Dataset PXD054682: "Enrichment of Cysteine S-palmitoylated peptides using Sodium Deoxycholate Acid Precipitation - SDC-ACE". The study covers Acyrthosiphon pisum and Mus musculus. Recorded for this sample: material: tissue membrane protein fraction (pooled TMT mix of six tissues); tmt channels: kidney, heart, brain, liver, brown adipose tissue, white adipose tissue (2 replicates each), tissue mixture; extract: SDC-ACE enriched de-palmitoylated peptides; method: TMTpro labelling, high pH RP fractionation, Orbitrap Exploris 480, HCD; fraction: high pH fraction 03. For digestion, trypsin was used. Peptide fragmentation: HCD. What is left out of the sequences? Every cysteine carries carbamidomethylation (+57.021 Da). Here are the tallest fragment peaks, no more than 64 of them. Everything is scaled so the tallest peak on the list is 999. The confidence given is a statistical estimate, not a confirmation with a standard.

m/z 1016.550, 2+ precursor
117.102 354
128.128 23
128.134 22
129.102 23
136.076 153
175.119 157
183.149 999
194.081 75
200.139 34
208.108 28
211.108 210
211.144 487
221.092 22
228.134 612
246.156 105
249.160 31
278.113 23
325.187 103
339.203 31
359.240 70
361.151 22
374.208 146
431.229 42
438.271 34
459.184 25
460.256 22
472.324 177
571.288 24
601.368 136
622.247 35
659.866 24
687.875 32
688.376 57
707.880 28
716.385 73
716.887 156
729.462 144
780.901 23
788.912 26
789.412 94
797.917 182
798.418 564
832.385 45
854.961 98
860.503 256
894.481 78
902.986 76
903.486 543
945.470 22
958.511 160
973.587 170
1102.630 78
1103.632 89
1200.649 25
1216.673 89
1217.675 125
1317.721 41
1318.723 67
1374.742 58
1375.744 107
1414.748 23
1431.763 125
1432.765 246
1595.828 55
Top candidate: VQPIYGGTNEIMKELIAR
Reliability: 99%
Chemical formula: C90H150N24O27S; Theoretical neutral mass: 2031.0823 Da; Backbone bonds with an ion: 16 of 17; Protein: Long-chain specific acyl-CoA dehydrogenase, mitochondrial (Acadl, P51174); Residues: 407-424; Order taken from the database: V1-Q2
Labelled peaks: 175.119 y1 +R, 246.156 y2 +A, 359.240 y3 +I, 472.324 y4 +L, 601.368 y5 +E, 729.462 y6 +K, 860.503 y7 +M, 973.587 y8 +I, 1102.630 y9 +E, 1216.673 y10 +N, 1317.721 y11 +T, 1374.742 y12 +G, 687.875 y12²⁺, 1431.763 y13 +G, 716.385 y13²⁺, 797.917 y14²⁺ +Y, 902.986 y16²⁺ +PI, 228.134 b2 +VQ, 325.187 b3 +P, 438.271 b4 +I, 1414.748 y13-NH3, 788.912 y14-H2O²⁺, 958.511 y17-NH3²⁺, 211.108 b2-NH3, 798.418 b8-H2O, 200.139 a2, 183.149 internal PI-CO, 211.144 internal PI, 221.092 internal YG, 278.113 internal YGG, 339.203 internal QPI, 374.208 internal PIY, 431.229 internal PIYG, 136.076 Y immonium, 1103.632 y9+i, 1217.675 y10+i